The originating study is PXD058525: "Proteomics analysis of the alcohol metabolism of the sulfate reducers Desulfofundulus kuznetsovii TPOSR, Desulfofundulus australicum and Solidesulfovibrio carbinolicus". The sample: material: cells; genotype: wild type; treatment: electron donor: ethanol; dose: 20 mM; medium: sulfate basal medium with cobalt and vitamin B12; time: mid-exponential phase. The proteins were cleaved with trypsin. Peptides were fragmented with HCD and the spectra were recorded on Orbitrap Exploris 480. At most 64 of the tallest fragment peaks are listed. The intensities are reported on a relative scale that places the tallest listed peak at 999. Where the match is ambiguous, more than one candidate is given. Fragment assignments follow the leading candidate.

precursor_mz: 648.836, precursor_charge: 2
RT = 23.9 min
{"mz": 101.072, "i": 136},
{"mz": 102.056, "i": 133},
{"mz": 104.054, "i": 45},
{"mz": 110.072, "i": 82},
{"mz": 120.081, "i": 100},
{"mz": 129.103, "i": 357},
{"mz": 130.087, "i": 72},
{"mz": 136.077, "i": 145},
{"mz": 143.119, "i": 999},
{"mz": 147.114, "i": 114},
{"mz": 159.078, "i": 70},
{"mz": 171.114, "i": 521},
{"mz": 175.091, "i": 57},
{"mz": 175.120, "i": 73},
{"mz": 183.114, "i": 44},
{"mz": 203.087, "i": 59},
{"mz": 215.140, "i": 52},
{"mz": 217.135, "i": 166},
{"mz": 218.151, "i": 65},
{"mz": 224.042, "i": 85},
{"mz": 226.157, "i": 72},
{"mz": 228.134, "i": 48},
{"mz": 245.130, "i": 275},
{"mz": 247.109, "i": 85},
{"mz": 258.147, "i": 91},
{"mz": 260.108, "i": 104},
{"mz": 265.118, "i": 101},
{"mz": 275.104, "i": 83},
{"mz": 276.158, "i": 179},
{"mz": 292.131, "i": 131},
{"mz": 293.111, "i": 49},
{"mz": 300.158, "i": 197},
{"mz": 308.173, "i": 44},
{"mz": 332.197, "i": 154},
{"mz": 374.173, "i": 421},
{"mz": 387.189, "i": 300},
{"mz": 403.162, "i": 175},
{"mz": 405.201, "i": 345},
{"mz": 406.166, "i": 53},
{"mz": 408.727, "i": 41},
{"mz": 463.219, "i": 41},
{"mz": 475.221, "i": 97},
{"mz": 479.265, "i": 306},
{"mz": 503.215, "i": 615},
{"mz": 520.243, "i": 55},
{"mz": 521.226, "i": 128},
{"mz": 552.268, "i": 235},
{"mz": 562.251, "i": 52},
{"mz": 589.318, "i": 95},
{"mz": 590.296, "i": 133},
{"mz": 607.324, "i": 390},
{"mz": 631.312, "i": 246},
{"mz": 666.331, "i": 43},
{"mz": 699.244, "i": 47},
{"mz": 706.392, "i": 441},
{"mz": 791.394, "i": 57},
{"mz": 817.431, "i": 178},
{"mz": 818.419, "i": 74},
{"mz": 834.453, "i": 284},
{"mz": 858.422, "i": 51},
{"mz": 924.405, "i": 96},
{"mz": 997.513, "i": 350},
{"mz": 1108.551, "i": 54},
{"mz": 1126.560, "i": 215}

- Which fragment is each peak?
  101.07 Imm-Q, 102.06 Imm-E, 120.08 Imm-F, 129.10 y1-H2O, 130.09 y1-NH3, 136.08 Imm-Y, 143.12 a2, 147.11 y1, 171.11 b2, 218.15 y2, 228.13 internal QV, 292.13 internal YQ, 300.16 b3, 332.20 y3, 463.22 b4, 479.27 y4, 520.24 internal EYQV, 590.30 y5-NH3, 607.32 y5, 706.39 y6, 817.43 y7-NH3, 818.42 b7, 834.45 y7, 997.51 y8, 1108.55 y9-H2O, 1126.56 y9

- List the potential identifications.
  GIEYQVQFNAK [0.99]

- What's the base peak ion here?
  m/z 143.119 is labelled a2, which refers to the first 2 residues (GI), charge 1+, minus CO.

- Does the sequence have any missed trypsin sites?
  No site was missed.